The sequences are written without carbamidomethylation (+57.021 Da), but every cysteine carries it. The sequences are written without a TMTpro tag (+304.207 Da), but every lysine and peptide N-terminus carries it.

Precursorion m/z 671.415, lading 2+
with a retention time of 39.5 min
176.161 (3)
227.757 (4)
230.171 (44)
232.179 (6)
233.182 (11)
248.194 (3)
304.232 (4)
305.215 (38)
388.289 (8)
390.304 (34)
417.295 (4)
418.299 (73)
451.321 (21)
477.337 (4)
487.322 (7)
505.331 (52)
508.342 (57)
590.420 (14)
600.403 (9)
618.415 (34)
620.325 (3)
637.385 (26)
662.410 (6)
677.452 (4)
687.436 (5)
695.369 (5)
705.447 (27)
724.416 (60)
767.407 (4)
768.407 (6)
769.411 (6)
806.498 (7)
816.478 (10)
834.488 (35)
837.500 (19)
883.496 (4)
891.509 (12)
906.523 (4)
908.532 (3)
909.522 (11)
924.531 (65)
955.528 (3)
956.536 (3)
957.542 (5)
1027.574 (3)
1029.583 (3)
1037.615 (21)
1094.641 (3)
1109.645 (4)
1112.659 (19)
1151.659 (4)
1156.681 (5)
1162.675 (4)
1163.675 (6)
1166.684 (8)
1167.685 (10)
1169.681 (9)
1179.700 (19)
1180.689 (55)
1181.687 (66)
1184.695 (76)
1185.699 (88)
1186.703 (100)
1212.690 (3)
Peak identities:
- 305.215: cleaved tag
- 390.304: a1
- 418.299: b1
- 451.321: y1
- 477.337: a2
- 487.322: b2-H2O
- 505.331: b2
- 508.342: y2
- 590.420: a3
- 600.403: b3-H2O
- 618.415: b3
- 637.385: y3
- 662.410: p-H2O++
- 677.452: a4
- 687.436: b4-H2O
- 705.447: b4
- 724.416: y4
- 806.498: a5
- 816.478: b5-H2O
- 834.488: b5
- 837.500: y5
- 891.509: b6
- 906.523: y6-H2O
- 924.531: y6
Top candidate: LSLSEGK, 0.99
Elemental formula: C47[13C]14H106N10[15N]4O18; Explained intensity: 49%; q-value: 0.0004; Precursor neutral mass: 1340.815 Da

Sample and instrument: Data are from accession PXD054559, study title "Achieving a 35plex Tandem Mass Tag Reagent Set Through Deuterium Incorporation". In terms of species, the sample is from Homo sapiens. The sample: material: cells. Enzymatic digestion was performed using trypsin. Fragmentation: HCD.